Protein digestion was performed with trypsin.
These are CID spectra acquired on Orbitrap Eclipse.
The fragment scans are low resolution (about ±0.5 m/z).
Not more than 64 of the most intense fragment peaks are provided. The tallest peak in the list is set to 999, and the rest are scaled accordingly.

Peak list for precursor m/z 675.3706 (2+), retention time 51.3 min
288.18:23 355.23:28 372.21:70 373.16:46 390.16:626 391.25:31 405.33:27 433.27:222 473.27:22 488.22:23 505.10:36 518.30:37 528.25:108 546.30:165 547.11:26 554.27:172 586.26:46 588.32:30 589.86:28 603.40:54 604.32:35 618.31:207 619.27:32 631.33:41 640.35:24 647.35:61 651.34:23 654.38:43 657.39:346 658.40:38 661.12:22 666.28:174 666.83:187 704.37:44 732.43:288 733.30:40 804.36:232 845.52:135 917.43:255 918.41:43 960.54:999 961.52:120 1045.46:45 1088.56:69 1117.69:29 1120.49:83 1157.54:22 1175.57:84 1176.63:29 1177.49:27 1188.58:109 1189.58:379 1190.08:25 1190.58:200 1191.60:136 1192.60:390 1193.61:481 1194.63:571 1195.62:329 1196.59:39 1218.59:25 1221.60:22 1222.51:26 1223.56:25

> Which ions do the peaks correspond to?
[(390.16, "y3 +QSR"), (618.31, "y5 +LD"), (804.36, "y7 +GE"), (917.43, "y8 +L"), (433.27, "b1 +[TMTpro]-Q"), (546.30, "b2 +L"), (603.40, "b3 +G"), (732.43, "b4 +E"), (845.52, "b5 +L"), (960.54, "b6 +D"), (1088.56, "b7 +Q"), (1175.57, "b8 +S"), (372.21, "y3-H2O"), (488.22, "y4-NH3"), (528.25, "b2-H2O"), (586.26, "b3-NH3"), (1157.54, "b8-H2O"), (405.33, "a1"), (518.30, "a2"), (704.37, "a4"), (666.28, "p-H2O 2+"), (391.25, "y3 iso1"), (547.11, "b2 iso1"), (619.27, "y5 iso1"), (733.30, "b4 iso1"), (918.41, "y8 iso1"), (961.52, "b6 iso1"), (1176.63, "b8 iso1")]

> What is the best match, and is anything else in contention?
1) [TMTpro]-QLGELDQSR (confidence 99%)

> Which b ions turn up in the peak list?
b1, b2, b3, b4, b5, b6, b7 and b8.